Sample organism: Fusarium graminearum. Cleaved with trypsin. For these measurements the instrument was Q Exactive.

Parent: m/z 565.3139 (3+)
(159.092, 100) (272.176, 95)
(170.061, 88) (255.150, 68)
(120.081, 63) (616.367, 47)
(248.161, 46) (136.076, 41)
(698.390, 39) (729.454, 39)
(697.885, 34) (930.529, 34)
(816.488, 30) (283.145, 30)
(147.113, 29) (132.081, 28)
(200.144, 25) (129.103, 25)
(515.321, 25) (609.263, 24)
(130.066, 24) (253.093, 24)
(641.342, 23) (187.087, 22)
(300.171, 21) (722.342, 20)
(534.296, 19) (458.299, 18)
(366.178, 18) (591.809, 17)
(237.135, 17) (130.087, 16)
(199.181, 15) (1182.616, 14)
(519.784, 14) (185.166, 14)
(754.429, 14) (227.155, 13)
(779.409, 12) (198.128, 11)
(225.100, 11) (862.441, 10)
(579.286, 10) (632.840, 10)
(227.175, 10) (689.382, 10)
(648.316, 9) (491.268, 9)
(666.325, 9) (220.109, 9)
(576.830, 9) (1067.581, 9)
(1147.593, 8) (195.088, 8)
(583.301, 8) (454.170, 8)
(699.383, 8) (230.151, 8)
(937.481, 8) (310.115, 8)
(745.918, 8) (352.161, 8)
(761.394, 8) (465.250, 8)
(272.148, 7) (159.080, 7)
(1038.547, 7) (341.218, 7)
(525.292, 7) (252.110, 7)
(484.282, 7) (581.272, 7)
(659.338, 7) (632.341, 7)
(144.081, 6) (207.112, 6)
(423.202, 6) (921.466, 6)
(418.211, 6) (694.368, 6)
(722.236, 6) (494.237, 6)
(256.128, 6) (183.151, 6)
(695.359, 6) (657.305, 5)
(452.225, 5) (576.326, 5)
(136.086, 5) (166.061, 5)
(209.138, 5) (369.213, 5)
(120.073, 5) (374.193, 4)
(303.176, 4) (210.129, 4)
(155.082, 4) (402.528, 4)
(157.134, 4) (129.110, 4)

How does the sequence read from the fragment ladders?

Precursor at m/z 565.3139 and 3+, hence neutral mass 1692.920 Da.

We read the y series from the C-terminus, starting from water plus a proton (19.018):
y1 147.113: +128.095 = K
y2 248.161: +101.048 = T
y4 458.299: +210.138 = a gap that fits L/I + P (order open)
y5 515.321: +57.022 = G
y6 616.367: +101.046 = T
y7 729.454: +113.087 = L/I
y8 816.488: +87.034 = S
y9 930.529: +114.041 = N
y10 1067.581: +137.052 = H
y11 1182.616: +115.035 = D
Step from the final y ion to the whole peptide (MH+): 511.31 = an unassigned stretch

Partial sequence: [511.31]DHNSLTG[210.138]TK. L is written for L/I.

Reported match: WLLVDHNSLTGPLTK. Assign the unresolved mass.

WLLV weighs 511.316, for the gap of 511.31.
PL weighs 210.137, for the gap of 210.138.
Calculated mass 1692.920 Da; observed 1692.920 Da.

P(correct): 99%
Fragment annotation: 159.092 [W immonium], 272.176 [a2], 616.367 [y6], 248.161 [y2], 698.390 [y13^2 iso1], 729.454 [y7], 697.885 [y13^2], 930.529 [y9], 816.488 [y8], 147.113 [y1], 129.103 [y1-H2O], 515.321 [y5], 253.093 [int(DH)], 641.342 [y12^2], 300.171 [b2], 534.296 [y10^2], 458.299 [y4], 591.809 [y11^2], 130.087 [y1-NH3], 199.181 [int(LL-CO)], 1182.616 [y11], 754.429 [y14^2], 225.100 [int(DH-CO)], 632.840 [y12-H2O^2 iso1], 227.175 [int(LL)], 1067.581 [y10], 583.301 [y11-NH3^2], 454.170 [int(DHNS)], 230.151 [y2-H2O], 745.918 [y14-NH3^2], 352.161 [int(VDH)], 465.250 [int(LVDH)], 525.292 [y10-H2O^2], 252.110 [int(HN)], 632.341 [y12-H2O^2], 256.128 [int(TGP)], 452.225 [int(HNSL)], 369.213 [int(LTGP)], 155.082 [int(GP)]